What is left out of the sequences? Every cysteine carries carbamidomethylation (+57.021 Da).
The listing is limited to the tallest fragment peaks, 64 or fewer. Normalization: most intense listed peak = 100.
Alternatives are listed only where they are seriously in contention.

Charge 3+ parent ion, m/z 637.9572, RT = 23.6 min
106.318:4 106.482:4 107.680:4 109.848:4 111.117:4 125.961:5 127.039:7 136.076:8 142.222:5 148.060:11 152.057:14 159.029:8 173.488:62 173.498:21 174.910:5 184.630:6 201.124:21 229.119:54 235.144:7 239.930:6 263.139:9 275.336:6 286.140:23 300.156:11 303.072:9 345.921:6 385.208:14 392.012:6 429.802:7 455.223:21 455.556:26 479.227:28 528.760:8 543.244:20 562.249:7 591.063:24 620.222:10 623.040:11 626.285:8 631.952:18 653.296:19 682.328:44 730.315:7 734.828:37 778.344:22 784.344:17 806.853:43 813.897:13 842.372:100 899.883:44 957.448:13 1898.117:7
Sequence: IDAGSYTGSSGGYNSPHNK
Conf.: high, 90%
PTMs: none
Precursor mass error: +5.4 ppm
Neutral mass: 1910.850 Da
Cleavage: one end was not made by the enzyme
Peak annotations:
- imm. Y, 136.076
- a2, 201.124
- b2, 229.119
- b3, 300.156
- precursor-18(3+), 631.952
- y13(2+), 653.296
- y14(2+), 734.828
- y15(2+), 778.344
- y16(2+), 806.853
- y17(2+), 842.372
- y18(2+), 899.883

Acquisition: enzyme=trypsin. Mass spectrometer Orbitrap Fusion, fragmentation HCD.